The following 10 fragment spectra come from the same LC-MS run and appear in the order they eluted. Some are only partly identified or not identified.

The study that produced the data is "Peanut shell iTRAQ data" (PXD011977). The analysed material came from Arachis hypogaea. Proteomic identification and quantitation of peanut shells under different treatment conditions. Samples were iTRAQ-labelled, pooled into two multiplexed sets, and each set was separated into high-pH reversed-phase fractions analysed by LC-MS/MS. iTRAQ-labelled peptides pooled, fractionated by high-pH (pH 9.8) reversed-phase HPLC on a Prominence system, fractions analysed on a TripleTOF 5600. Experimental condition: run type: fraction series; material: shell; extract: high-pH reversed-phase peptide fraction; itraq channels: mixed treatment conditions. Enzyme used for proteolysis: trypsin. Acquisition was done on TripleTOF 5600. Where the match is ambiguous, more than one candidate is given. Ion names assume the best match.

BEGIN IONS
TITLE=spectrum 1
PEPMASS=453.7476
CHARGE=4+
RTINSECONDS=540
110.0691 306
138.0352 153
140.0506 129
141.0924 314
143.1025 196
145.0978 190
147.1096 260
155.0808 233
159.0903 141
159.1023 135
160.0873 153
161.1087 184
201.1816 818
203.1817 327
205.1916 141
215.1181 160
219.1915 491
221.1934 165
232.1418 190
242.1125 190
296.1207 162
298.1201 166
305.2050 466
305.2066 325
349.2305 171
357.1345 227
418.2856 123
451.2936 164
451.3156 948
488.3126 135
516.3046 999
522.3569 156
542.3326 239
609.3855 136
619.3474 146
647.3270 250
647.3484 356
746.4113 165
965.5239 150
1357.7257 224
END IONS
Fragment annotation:
PGS internal 242.1125
y1 451.3156
a2 488.3126
b2 516.3046
y2 522.3569
y3 609.3855
a3 619.3474
b3 647.3484
b4 746.4113
y7 965.5239
Ranking:
* (itraq8)-PNMVTPGSDSAK(itraq8) 99%
Modifications: an iTRAQ 8-plex tag on the N-terminus and an iTRAQ 8-plex tag on K12; Neutral mass: 1810.961 Da

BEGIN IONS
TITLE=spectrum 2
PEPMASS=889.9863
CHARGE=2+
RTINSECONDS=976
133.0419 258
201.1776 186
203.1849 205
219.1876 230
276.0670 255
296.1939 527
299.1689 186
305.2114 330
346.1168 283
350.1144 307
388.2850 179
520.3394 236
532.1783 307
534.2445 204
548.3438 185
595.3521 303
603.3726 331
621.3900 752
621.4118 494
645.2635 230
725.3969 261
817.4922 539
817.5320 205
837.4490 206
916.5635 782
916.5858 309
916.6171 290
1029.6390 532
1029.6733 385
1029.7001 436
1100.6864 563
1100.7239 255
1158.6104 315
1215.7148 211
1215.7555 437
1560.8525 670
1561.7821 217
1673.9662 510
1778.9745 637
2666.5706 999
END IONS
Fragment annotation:
C(cam) immonium 133.0419
PVV internal 296.1939
GQL internal 299.1689
intact tag 305.2114
C(cam)GQ internal 346.1168
b3-H2O 603.3726
b3 621.3900
b5 817.4922
b13++ 837.4490
b6 916.5858
b7 1029.6733
b8 1100.6864
b9 1215.7148
b12 1560.8525
Ranking:
* TSK(itraq8)PVVIADC(cam)GQLS 99%
Modifications: an iTRAQ 8-plex tag on K3 and carbamidomethylation on C10; Neutral mass: 1777.958 Da

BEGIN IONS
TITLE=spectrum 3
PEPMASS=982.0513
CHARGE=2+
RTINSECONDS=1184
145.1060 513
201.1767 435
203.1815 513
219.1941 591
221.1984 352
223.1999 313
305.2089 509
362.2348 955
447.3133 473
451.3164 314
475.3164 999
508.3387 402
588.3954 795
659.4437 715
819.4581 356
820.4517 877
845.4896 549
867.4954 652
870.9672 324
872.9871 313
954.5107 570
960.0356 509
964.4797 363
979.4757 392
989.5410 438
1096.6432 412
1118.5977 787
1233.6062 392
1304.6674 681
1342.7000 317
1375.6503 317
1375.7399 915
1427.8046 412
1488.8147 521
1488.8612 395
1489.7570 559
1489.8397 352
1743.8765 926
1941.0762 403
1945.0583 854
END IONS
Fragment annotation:
b1 362.2348
y1 451.3164
b2 475.3164
y2 508.3387
b3 588.3954
b4 659.4437
b6 845.4896
y8 1118.5977
y9 1233.6062
y10 1304.6674
b11 1342.7000
Ranking:
* (itraq8)-GILAADESTGTIGK(itraq8) + a sodium ion in place of a proton (+21.982 Da) (site open) 90%
Neutral mass: 1962.088 Da

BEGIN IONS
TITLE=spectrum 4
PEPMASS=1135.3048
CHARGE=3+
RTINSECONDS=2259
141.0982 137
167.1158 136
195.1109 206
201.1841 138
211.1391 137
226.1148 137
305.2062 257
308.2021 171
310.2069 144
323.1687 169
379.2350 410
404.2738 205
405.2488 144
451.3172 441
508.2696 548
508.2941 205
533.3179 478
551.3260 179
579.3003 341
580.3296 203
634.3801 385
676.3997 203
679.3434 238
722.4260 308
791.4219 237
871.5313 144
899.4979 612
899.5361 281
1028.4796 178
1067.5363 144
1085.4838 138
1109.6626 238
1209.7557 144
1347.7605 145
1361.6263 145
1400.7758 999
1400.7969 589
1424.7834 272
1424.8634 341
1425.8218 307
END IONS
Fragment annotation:
PPQ internal 323.1687
b1 404.2738
y1 451.3172
PPLAE internal 508.2696
b2 533.3179
b3 634.3801
y4 722.4260
b6 899.4979
b8 1109.6626
y10 1400.7758
b11 1424.7834
Ranking:
* (itraq8)-VETPPAPLVTDPPLAEAPPQLQDAAEK(itraq8) picked at isotope +1 80%
Neutral mass: 3402.893 Da (M+1 peak)

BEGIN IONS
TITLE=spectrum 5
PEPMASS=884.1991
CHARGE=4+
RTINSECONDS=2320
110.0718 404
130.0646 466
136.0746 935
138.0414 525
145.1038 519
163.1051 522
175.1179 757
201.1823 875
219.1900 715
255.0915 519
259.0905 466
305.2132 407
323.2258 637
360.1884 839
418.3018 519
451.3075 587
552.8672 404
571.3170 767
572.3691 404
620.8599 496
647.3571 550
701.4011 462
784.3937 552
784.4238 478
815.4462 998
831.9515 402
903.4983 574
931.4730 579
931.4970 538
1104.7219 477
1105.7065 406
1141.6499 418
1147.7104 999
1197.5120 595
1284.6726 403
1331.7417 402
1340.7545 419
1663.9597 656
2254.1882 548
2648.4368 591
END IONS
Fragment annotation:
H immonium 110.0718
y1 175.1179
intact tag 305.2132
b1 418.3018
b7++ 571.3170
b8++ 620.8599
b3 647.3571
y6 701.4011
b4 784.4238
y7 815.4462
b5 931.4970
b7 1141.6499
b18-H2O 2254.1882
Ranking:
* (itraq8)-LNDHFPLVVWQTGSGTQSNM(ox)NANEVIANR picked at isotope +1 70%
* (itraq8)-LNDHFPLVVWQTGSGTQSN(deam)M(ox)NANEVIANR 5%
A deamidated peptide is hard to tell from a heavier isotope of the unmodified one.
Neutral mass: 3532.767 Da (M+1 peak)

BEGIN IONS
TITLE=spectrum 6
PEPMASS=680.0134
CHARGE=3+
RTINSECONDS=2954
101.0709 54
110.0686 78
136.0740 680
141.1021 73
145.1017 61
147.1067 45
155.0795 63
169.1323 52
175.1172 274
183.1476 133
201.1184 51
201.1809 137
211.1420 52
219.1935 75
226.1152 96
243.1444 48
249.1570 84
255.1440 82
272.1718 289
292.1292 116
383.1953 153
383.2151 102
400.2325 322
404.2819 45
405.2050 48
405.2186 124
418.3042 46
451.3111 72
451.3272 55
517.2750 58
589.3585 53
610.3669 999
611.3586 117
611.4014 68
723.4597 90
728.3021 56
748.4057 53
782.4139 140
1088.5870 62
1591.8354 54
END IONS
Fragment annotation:
Q immonium 101.0709
Y immonium 136.0740
y1 175.1172
a2 249.1570
YQ internal 292.1292
y3 400.2325
b3 405.2186
y5 610.3669
y6 723.4597
y9 1088.5870
Ranking:
* IYQLMDSVDSYIPIPQR 90%
Modifications: none; From protein: Elongation factor Tu (Ahy_B03g068713, A0A445AB33); Neutral mass: 2037.018 Da

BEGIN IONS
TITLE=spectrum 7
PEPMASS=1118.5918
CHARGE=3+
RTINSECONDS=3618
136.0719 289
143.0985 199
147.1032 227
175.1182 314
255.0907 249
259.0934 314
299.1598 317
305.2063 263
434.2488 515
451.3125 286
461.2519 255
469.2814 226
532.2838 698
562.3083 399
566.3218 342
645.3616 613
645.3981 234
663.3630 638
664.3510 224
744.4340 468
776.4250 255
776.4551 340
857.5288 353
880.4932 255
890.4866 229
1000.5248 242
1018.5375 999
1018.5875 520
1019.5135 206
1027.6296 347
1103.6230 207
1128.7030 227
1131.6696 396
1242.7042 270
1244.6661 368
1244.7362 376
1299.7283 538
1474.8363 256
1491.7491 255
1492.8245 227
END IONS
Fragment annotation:
y1 175.1182
b1 434.2488
y4 461.2519
y5 532.2838
b2 562.3083
y6 645.3616
b3 663.3630
y7 744.4340
b4 776.4551
y8 857.5288
b5 890.4866
b6-H2O 1000.5248
b6 1018.5375
y10 1027.6296
y12 1242.7042
b8 1244.7362
y13 1299.7283
Ranking:
* (itraq8)-EQTLNQLLTEMDGFEGNTGIIVIAATNR picked at isotope +1 99%
Modifications: an iTRAQ 8-plex tag on the N-terminus; Neutral mass: 3352.754 Da (M+1 peak)

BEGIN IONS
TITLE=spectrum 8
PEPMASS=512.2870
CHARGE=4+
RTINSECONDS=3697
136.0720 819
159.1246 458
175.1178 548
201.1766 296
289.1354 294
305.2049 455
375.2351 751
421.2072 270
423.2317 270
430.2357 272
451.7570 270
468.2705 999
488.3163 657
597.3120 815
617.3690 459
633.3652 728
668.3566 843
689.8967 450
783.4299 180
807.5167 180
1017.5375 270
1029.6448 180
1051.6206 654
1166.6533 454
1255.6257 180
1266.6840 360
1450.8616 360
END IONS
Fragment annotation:
y1 175.1178
y3 375.2351
ALVD(na) internal 421.2072
b1 468.2705
y4 488.3163
b2 597.3120
y5 617.3690
y11++ 633.3652
b3 668.3566
y12++ 689.8967
y9 1029.6448
y10 1166.6533
Ranking:
* (itraq8)-YEALVDISVIEILSR with a sodium ion in place of a proton (+21.982 Da) (unlocalised) 90%
Neutral mass: 2045.119 Da

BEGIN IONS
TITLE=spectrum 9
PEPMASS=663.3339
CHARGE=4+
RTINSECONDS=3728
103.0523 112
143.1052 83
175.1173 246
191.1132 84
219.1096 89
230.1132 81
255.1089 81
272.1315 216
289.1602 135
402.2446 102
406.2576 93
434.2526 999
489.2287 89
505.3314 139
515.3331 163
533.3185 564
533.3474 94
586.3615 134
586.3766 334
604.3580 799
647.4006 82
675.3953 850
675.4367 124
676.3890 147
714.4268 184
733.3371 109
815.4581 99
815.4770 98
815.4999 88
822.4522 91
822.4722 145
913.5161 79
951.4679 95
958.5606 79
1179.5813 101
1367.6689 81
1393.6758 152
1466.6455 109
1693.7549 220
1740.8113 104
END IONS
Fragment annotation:
y1 175.1173
AF internal 219.1096
TQ internal 230.1132
y2-NH3 272.1315
y2 289.1602
y3 402.2446
a1 406.2576
b1 434.2526
a2 505.3314
y4 515.3331
b2 533.3185
y5 586.3615
b3 604.3580
a4 647.4006
b4 675.3953
y6 714.4268
y14-NH3++ 733.3371
y7 815.4770
b5 822.4722
b13 1693.7549
y16-NH3 1740.8113
Ranking:
* (itraq8)-EVAAFAQFGSDLDAATQALLNR with a calcium ion in place of two protons (+37.947 Da); the site is not settled 90%
Neutral mass: 2649.306 Da

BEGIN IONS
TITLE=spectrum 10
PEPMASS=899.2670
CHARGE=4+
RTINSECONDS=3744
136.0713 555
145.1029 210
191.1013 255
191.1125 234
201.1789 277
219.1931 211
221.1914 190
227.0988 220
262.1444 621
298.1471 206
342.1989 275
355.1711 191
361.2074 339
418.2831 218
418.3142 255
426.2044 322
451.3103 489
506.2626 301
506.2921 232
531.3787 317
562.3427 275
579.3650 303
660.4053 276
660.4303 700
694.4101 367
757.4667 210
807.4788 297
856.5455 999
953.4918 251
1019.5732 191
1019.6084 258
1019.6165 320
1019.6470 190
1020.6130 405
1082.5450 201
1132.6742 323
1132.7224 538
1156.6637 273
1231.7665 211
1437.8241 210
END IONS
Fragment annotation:
y1 451.3103
b2 531.3787
y2-NH3 562.3427
b3 660.4303
y3 694.4101
b4 757.4667
y4 807.4788
b5 856.5455
b6 1019.6084
b7 1132.6742
y7 1156.6637
b8 1231.7665
Ranking:
* (itraq8)-LLEPVYLVEIQAPEQALGGIYSVLN(deam)QK(itraq8) 70%
* (itraq8)-LLEPVYLVEIQAPEQALGGIYSVLNQ(deam)K(itraq8) 20%
These differ only in where the modification sits.
Neutral mass: 3593.039 Da